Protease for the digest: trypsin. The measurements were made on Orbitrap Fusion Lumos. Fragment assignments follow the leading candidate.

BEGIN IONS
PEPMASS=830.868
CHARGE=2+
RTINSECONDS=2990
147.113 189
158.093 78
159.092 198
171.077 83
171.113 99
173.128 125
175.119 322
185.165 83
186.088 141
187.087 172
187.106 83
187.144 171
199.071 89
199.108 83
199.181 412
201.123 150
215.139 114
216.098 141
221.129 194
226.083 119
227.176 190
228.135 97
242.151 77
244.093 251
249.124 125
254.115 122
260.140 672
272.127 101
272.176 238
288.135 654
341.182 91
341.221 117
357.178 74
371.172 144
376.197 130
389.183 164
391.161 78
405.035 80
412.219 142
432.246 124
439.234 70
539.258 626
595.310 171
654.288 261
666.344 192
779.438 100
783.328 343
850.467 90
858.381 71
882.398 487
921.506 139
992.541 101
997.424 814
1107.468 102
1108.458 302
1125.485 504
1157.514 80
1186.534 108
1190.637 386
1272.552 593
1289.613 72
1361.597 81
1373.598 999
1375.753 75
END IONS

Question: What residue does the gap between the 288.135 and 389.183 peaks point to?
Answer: The gap amounts to 101.048; the matching residue is threonine (T) at residue mass 101.048.

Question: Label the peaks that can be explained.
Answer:
| m/z | ion |
|---|---|
| 175.12 | y(1) +R |
| 376.20 | y(3) +SN |
| 539.26 | y(4) +Y |
| 654.29 | y(5) +D |
| 783.33 | y(6) +E |
| 882.40 | y(7) +V |
| 997.42 | y(8) +D |
| 1125.49 | y(9) +Q |
| 1272.55 | y(10) +F |
| 1373.60 | y(11) +T |
| 288.14 | b(2) +TW |
| 389.18 | b(3) +T |
| 158.09 | y(1)-17 |
| 1107.47 | y(9)-18 |
| 1108.46 | y(9)-17 |
| 371.17 | b(3)-18 |
| 260.14 | a(2) |
| 216.10 | int(QD-28) |
| 221.13 | int(TF-28) |
| 244.09 | int(QD) |
| 249.12 | int(TF) |
| 391.16 | int(FQD) |
| 159.09 | immonium W |

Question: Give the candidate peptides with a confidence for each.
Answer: TWTFQDVEDYSNR
How sure: secure, 99%

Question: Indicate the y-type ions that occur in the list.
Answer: y1, y3, y4, y5, y6, y7, y8, y9, y10 and y11.

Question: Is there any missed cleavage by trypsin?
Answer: No, none.

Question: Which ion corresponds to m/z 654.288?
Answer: The ion y(5) gives the peak at m/z 654.288; it corresponds to the last 5 residues (DYSNR), charge 1+.